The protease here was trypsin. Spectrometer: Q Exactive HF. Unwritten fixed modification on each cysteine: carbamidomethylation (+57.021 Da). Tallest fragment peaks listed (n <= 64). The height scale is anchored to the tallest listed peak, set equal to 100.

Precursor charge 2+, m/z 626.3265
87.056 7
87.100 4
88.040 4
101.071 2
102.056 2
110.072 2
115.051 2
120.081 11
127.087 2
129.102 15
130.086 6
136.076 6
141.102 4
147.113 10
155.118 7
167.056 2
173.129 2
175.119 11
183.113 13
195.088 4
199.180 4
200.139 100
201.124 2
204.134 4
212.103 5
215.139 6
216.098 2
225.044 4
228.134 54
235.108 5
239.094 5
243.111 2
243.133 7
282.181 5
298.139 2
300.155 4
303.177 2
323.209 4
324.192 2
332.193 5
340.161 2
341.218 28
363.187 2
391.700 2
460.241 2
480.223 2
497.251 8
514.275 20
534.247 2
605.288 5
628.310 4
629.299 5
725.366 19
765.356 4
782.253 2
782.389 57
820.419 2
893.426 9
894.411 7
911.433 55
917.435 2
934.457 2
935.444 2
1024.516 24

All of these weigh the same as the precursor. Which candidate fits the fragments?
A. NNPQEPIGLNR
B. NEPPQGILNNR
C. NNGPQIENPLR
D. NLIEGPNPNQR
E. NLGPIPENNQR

Answer D: NLIEGPNPNQR.

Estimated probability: 99%
Peak annotations:
- a2, 200.139
- y7, 782.389
- y8, 911.433
- b2, 228.134
- b3, 341.218
- y9, 1024.516
- y4, 514.275
- y6, 725.366
- y1, 175.119
- y8-H2O, 893.426
- y4-NH3, 497.251
- y8-NH3, 894.411
- a1, 87.056
- int. IE, 243.133
- int. IE-CO, 215.139
- int. PN, 212.103
- y7-NH3, 765.356
- int. IEG, 300.155
- b3-H2O, 323.209
- y5, 628.310
- b3-NH3, 324.192
- y7(2+), 391.700
- E immonium, 102.056
- int. PNQ, 340.161
- Q immonium, 101.071
- y2, 303.177
- int. NQ, 243.111
- y6(2+), 363.187